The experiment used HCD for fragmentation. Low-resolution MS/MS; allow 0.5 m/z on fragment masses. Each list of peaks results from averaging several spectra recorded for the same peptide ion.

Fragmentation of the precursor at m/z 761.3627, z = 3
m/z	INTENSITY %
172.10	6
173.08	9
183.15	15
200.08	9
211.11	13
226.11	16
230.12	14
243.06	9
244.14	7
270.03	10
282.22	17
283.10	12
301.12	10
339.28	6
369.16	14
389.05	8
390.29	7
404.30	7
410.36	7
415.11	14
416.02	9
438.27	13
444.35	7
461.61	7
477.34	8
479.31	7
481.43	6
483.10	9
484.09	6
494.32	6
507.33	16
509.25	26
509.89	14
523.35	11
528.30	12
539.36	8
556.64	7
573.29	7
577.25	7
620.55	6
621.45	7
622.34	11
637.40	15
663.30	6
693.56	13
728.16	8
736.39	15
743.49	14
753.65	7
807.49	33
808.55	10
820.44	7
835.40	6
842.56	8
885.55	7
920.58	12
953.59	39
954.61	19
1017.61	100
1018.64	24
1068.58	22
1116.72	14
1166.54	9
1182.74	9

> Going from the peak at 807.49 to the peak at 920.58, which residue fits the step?
Gap: 113.09 | Match: leucine or isoleucine (L/I) | Residue mass: 113.08

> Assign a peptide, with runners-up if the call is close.
DGQNLDSS[Phospho]PTAVPLAVTM[Oxidation]NKK, 0.90 / DGQNLDS[Phospho]SPTAVPLAVTM[Oxidation]NKK, 0.05

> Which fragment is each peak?
1017.61: y9, 807.49: y7, 509.25: y9(2+), 1018.64: y9 13C, 1068.58: b20(2+) or b11-H3PO4, 637.40: y5, 736.39: y6, 1116.72: y10, 415.11: b4, 693.56: y13(2+), 528.30: b5, 920.58: y8, 808.55: y7 13C, 301.12: b3, 1166.54: b11, 173.08: b2, 728.16: y14-H3PO4(2+), 539.36: b10-H2O(2+), 404.30: y7(2+), 820.44: y15(2+), 885.55: y17-H3PO4(2+)

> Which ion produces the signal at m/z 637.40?
That peak, m/z 637.40, is y5: the last 5 residues (TMNKK), charge 1+.

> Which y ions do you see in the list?
y5, y6, y7, y8, y9, y10, y13 and y15.